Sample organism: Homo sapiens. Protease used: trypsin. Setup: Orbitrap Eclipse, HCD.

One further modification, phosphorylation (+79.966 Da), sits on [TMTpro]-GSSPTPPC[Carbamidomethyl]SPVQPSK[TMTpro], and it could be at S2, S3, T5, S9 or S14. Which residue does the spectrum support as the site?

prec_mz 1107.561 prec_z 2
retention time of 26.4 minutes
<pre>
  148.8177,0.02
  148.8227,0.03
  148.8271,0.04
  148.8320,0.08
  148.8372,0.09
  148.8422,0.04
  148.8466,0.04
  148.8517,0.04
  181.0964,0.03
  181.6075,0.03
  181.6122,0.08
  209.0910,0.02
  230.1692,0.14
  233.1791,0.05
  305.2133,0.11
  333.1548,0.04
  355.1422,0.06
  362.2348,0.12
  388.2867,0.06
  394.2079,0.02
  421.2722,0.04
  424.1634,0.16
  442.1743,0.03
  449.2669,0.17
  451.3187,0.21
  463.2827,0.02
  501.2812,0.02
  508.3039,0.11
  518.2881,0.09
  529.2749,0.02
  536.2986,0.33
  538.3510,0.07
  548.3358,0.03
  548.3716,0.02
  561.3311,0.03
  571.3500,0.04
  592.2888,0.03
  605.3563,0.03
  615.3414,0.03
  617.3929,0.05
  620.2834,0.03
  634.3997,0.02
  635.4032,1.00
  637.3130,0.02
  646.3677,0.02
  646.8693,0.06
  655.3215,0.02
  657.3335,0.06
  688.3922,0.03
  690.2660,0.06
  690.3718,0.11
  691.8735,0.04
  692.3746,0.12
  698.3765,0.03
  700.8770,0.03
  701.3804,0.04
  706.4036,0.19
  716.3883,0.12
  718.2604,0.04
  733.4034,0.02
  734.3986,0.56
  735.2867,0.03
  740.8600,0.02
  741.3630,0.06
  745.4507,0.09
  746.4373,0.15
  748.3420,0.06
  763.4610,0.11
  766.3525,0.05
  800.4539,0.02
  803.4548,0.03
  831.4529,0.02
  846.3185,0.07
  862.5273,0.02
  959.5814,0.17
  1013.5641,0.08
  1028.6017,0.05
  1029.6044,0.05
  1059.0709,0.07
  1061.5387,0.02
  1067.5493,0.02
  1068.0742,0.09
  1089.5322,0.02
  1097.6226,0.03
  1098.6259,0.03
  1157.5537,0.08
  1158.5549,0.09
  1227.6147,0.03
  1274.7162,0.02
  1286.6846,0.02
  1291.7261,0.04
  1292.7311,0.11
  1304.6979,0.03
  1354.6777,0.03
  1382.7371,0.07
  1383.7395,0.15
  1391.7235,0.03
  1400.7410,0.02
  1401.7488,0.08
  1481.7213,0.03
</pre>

The assignment to S9 agrees with b5+ at 734.3986, y10++ at 740.8600 and b6+ at 831.4529, while the assignment to T5 does not. The site that agrees with y3+ at 635.4032, y4+ at 763.4610 and y6+ at 959.5814 is S9 and not S14. Checked against b3+ at 536.2986, b5+ at 734.3986 and b6+ at 831.4529: S9 fits, no fit for S3. S9 is the modified position, so the peptide reads [TMTpro]-GSSPTPPC[Carbamidomethyl]S[Phospho]PVQPSK[TMTpro].

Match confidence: 0.99
Marked peaks: 305.2133 whole tag, 355.1422 internal-PPC[Carbamidomethyl], 362.2348 b1+, 421.2722 a2+, 449.2669 b2+, 451.3187 y1+, 508.3039 a3+, 518.2881 b3-H2O+, 536.2986 b3+, 538.3510 y2+, 615.3414 b4-H2O+, 617.3929 y3-H2O+, 635.4032 y3+, 691.8735 y10-H3PO4++, 706.4036 a5+, 716.3883 b5-H2O+, 718.2604 internal-PPC[Carbamidomethyl]S[Phospho]PV, 734.3986 b5+, 740.8600 y10++, 745.4507 y4-H2O+, 746.4373 y4-NH3+, 763.4610 y4+, 803.4548 a6+, 831.4529 b6+, 862.5273 y5+, 959.5814 y6+, 1028.6017 y7-H3PO4+, 1029.6044 y7-H3PO4+ M+1, 1157.5537 b9-H3PO4+, 1158.5549 b9-H3PO4+ M+1, 1382.7371 y10-H3PO4+, 1481.7213 b12-H3PO4+